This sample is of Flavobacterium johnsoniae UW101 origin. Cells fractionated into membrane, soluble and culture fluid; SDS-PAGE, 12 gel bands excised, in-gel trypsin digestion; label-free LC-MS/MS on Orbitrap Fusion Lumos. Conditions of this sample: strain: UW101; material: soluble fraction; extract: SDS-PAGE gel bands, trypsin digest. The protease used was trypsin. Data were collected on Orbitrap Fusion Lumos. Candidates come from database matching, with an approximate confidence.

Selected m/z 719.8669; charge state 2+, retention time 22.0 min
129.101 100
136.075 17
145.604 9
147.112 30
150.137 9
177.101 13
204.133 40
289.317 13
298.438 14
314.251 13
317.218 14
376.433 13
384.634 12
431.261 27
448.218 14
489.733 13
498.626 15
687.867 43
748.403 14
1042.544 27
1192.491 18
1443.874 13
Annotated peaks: 129.101 y1-H2O; 147.112 y1; 177.101 a2; 204.133 y2; 317.218 y3; 431.261 y5; 448.218 b4; 687.867 p-CH4SO 2+; 748.403 y8; 1042.544 y11-CH4SO
Interpretation: GFKDDKAM[+15.9949]VGGLGK
Confidence: 90%
Modifications: oxidation on M8; Matched intensity: 67%; Backbone bonds with an ion: 6 of 13; Protein match: Acetyl-coenzyme A carboxylase carboxyl transferase subunit alpha (accA, A5FNY7); Taxon: Flavobacterium johnsoniae; Order not shown by the fragments: G1-D4, D5-K6, A7-V9